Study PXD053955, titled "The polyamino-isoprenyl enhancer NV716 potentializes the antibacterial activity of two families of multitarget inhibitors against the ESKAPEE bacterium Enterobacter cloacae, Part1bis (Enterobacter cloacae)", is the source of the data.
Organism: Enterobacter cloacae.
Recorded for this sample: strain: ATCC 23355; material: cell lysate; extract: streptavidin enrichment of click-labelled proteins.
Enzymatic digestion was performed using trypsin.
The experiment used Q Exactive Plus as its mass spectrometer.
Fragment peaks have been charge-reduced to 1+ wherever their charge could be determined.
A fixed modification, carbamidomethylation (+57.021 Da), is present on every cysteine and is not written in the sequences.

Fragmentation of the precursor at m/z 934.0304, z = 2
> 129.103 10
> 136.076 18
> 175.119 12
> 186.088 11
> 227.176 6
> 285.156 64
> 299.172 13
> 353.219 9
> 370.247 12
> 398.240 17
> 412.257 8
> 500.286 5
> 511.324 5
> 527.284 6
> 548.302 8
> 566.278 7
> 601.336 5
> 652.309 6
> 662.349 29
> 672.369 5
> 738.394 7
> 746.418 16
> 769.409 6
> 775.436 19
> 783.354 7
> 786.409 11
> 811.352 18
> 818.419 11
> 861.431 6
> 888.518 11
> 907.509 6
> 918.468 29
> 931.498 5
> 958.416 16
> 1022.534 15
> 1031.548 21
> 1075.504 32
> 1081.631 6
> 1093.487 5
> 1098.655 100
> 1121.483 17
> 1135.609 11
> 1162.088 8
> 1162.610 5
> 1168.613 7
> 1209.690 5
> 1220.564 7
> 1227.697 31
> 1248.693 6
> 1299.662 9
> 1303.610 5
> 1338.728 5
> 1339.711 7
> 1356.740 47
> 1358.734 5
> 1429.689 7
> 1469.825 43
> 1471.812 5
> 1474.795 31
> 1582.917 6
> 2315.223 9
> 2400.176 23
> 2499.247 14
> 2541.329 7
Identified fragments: {"1098.655": "y10", "285.156": "b3", "1356.740": "y12", "1469.825": "y13", "1227.697": "y11", "662.349": "y6", "775.436": "y7", "398.240": "b4", "299.172": "GQI internal", "370.247": "a4", "186.088": "GQ internal", "888.518": "y8", "129.103": "a2", "412.257": "GQIL internal", "548.302": "y5", "1339.711": "y12-NH3", "227.176": "IL internal", "1081.631": "y10-NH3", "769.409": "b7", "1582.917": "y14", "511.324": "b5", "1209.690": "y11-H2O", "1338.728": "y12-H2O"}
Suggested sequence: VGQILEEPLLINSNLSK [firm, 99%]
Monoisotopic mass: 1866.0462 Da
Error: +0.0 ppm
Cleavages seen: 9 of 16
Measured neutral mass: 1866.046 Da
Stretches of unproven order: V1-Q3, P8-L9, S13-K17